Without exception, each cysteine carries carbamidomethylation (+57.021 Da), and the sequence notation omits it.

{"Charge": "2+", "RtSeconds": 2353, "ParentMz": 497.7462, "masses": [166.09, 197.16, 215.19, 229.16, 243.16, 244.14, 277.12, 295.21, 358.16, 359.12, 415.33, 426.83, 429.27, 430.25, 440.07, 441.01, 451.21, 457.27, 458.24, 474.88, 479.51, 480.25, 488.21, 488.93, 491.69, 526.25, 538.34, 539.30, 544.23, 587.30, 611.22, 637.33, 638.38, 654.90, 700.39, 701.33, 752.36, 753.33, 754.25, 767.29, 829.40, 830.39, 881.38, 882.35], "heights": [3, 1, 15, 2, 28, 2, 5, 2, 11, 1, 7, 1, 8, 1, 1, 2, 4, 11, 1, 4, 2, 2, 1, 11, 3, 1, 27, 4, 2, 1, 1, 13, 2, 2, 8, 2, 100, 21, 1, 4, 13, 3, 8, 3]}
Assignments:
  166.09 y1
  451.21 y3
  538.34 y4
  637.33 y5
  752.36 y6
  881.38 y7
  243.16 b2
  358.16 b3
  457.27 b4
  544.23 b5
  700.39 b6
  829.40 b7
  415.33 b7 2+
  277.12 y2-H2O
  215.19 a2
  429.27 a4
  488.93 prec-H2O 2+
  359.12 b3 13C
  458.24 b4 13C
  539.30 y4 13C
  638.38 y5 13C
  701.33 b6 13C
  753.33 y6 13C
  830.39 b7 13C
  882.35 y7 13C
Proposed sequence: IEDVSREF
Certainty: firm, 99%
Mods: none; Chemical formula: C43H67N11O16; Matched intensity: 90%; Bond coverage: 7 of 7; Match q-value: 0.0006; Protein match: Argininosuccinate synthase (ASS1, P00966); Organism: Homo sapiens; Order not fixed by the main ion series: none

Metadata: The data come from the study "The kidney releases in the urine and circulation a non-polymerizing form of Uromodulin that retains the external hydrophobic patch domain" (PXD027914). The sample was sourced from Homo sapiens. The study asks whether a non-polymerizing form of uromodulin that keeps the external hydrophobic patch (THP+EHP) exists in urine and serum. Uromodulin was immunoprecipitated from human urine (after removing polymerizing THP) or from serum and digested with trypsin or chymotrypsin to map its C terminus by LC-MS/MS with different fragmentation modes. Experimental condition: method: Orbitrap Fusion Lumos, chymotrypsin digest, CID. Proteolytic enzyme: chymotrypsin. Note that fragmentation was by CID. The fragment scans are low resolution (about ±0.5 m/z).